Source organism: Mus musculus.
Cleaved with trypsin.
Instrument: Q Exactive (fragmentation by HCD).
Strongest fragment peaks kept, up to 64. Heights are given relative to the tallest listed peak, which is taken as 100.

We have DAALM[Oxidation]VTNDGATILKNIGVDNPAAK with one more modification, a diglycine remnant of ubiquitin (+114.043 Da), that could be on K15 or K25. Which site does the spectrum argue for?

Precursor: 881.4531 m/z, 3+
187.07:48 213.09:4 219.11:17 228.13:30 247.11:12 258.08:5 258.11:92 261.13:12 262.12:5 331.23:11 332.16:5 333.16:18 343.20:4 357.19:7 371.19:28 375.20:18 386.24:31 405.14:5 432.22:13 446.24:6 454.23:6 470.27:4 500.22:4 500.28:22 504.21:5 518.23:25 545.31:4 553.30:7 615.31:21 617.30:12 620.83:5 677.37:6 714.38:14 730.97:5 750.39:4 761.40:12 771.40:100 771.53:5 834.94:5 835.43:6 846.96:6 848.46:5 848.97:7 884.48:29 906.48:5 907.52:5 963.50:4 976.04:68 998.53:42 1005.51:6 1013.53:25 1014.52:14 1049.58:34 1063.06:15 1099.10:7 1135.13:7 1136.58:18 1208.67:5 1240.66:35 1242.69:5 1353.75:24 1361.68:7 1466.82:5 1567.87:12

The ions y_4 at 386.24, y_8 at 771.40 and y_9 at 884.48 fit K15 and not K25. The modification is on K15: DAALM[Oxidation]VTNDGATILK[GG]NIGVDNPAAK.

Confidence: 0.99
Matched peaks: 386.24 y_4, 500.28 y_5, 615.31 y_6, 714.38 y_7, 771.40 y_8, 884.48 y_9, 998.53 y_10, 1240.66 y_11, 620.83 y_11 2+, 1353.75 y_12, 677.37 y_12 2+, 1466.82 y_13, 1567.87 y_14, 1013.53 y_19 2+, 1063.06 y_20 2+, 1136.58 y_21 2+, 187.07 b_2, 258.11 b_3, 371.19 b_4, 518.23 b_5, 617.30 b_6, 1014.52 b_19 2+, 454.23 b_5-CH4SO, 500.22 b_5-H2O, 1005.51 b_19-H2O 2+, 343.20 a_4, 219.11 M[Oxidation]V-CO internal, 228.13 NI internal, 247.11 M[Oxidation]V internal, 261.13 LM[Oxidation] internal, 332.16 ALM[Oxidation] internal, 357.19 K[GG]N internal, 470.27 LK[GG]N internal